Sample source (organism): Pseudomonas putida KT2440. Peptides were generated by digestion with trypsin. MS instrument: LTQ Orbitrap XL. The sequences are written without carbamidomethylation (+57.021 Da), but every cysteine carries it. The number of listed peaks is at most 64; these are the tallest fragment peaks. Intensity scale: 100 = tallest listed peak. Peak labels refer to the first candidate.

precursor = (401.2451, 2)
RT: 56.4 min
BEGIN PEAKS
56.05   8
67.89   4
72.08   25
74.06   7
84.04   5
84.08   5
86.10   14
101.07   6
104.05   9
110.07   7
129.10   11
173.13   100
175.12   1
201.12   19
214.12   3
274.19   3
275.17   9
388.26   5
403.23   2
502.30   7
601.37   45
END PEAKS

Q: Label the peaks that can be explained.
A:
275.17,y3 +GAK
388.26,y4 +I
502.30,y5 +N
601.37,y6 +V
201.12,b2 +TV
129.10,y1-H2O
74.06,a1
173.13,a2
214.12,int(VN)
72.08,imm V
84.08,imm K-NH3
86.10,imm L/I

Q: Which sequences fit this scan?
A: {"TVVNIGAK": "very high, 99%"}

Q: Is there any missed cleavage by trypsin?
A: The peptide contains none.

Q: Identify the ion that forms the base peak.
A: What appears at m/z 173.13 is a2, namely the first 2 residues (TV), charge 1+, minus CO.